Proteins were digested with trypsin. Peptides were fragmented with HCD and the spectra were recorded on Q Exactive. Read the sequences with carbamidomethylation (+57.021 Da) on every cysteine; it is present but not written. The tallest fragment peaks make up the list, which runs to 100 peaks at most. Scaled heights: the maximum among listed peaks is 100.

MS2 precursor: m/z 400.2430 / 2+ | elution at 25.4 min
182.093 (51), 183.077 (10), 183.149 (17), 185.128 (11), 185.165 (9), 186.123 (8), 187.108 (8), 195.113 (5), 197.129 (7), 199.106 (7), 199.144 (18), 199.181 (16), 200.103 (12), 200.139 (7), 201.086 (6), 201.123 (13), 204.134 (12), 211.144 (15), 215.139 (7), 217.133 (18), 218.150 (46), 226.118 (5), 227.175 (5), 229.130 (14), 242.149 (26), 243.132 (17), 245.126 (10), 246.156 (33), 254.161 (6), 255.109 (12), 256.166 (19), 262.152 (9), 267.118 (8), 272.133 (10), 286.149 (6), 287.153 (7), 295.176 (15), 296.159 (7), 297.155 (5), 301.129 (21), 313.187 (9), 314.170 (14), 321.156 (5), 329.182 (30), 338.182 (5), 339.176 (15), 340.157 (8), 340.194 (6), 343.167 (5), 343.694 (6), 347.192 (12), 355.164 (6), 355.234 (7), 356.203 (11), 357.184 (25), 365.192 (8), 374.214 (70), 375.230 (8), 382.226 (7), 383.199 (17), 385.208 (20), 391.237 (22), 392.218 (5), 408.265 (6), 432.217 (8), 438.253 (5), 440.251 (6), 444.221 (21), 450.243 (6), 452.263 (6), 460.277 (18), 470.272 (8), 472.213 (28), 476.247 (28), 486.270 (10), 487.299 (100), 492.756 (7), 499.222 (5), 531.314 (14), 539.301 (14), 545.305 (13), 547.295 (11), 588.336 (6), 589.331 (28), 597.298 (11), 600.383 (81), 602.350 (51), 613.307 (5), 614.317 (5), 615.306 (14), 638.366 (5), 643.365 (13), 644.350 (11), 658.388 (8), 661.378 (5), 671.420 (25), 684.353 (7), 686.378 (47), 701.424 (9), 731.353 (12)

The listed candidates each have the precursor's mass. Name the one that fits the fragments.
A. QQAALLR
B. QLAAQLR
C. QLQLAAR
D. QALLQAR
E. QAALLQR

Answer: D

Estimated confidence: 0.99
Matched peaks: 182.093 b(2)-H2O, 183.077 b(2)-NH3, 200.103 b(2), 229.130 y(2)-NH3, 246.156 y(2), 295.176 b(3)-H2O, 296.159 b(3)-NH3, 313.187 b(3), 355.234 internal-LLQ, 356.203 y(3)-H2O, 357.184 y(3)-NH3, 374.214 y(3), 391.237 precursor-H2O++, 408.265 b(4)-H2O, 470.272 y(4)-NH3, 487.299 y(4), 600.383 y(5), 671.420 y(6)
Probably co-isolated: VVAALEAK (2+), giving 199.144 b(2), 218.150 y(2), 347.192 y(3), 460.277 y(4), 531.314 y(5), 602.350 y(6), 701.424 y(7)